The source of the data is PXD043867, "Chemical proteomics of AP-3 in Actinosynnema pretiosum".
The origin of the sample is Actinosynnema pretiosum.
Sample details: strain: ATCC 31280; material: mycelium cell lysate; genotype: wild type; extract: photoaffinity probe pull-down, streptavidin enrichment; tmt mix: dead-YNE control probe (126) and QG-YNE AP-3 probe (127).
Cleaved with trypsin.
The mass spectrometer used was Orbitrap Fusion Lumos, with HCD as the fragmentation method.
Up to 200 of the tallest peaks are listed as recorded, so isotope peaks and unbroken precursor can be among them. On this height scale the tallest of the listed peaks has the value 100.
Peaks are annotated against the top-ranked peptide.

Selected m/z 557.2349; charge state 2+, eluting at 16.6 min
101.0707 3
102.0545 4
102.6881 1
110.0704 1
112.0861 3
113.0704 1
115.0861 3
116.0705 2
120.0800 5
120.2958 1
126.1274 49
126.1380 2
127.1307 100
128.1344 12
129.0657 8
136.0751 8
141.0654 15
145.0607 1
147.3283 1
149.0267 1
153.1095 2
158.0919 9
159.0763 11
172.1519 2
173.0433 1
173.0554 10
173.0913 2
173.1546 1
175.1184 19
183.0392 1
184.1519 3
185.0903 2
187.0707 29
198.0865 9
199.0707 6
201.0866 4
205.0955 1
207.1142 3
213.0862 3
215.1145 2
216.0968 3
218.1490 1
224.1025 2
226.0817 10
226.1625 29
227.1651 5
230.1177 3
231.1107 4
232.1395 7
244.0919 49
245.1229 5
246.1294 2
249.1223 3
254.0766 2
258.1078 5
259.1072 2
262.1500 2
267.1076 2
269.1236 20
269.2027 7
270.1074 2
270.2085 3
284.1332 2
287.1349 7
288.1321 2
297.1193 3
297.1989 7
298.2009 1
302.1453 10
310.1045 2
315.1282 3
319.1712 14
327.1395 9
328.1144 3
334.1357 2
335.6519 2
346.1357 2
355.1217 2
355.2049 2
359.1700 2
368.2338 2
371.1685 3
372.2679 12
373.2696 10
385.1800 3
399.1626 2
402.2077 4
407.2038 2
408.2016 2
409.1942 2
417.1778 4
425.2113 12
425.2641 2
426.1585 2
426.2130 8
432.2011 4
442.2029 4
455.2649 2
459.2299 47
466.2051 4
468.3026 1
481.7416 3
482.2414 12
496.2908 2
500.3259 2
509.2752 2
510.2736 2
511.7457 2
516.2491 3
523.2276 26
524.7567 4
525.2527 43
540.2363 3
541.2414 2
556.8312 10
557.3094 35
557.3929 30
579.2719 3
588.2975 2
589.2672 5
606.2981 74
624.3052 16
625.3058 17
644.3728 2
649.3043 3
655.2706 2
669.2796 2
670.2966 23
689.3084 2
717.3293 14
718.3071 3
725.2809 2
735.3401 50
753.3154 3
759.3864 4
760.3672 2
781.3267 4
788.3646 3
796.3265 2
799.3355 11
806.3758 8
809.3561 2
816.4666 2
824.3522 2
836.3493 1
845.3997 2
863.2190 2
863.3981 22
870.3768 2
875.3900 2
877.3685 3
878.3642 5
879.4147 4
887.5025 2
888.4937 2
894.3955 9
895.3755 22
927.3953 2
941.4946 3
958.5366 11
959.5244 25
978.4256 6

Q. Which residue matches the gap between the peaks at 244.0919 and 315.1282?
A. Difference 71.0363, in line with alanine (A) (residue mass 71.0371).

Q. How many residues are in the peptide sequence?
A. 11 residues in total.

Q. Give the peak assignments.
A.
mz,ion
102.05,immonium E
112.09,immonium R-NH3
120.08,immonium F
158.09,y1-NH3
159.08,a2
175.12,y1
187.07,b2
215.11,y2-NH3
216.10,a3
226.08,b3-H2O
232.14,y2
244.09,b3
258.11,internal GAE
287.13,a4
297.12,b4-H2O
302.15,y3-NH3
315.13,b4
319.17,y3
327.14,y6-NH3++
334.14,internal EFG
335.65,y6++
402.21,y4-CH4SO
426.16,b5-H2O
459.23,y5-CH4SO
466.21,y4
523.23,y5
606.30,y6-CH4SO
670.30,y6
735.34,y7-CH4SO
781.33,y7-H2O
799.34,y7
806.38,y8-CH4SO
863.40,y9-CH4SO
870.38,y8
927.40,y9
978.43,y10-CH4SO

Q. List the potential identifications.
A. ADGAEFGM(+15.99)SGR
Confidence in the match: 99%
Alternatives: none close

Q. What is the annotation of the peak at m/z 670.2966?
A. The identity of the m/z 670.2966 peak is y6: the last 6 residues (FGMSGR), charge 1+.

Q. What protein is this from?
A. SRPBCC domain-containing protein (KCV87_25035, A0AA45L3E4), residues 97 to 107.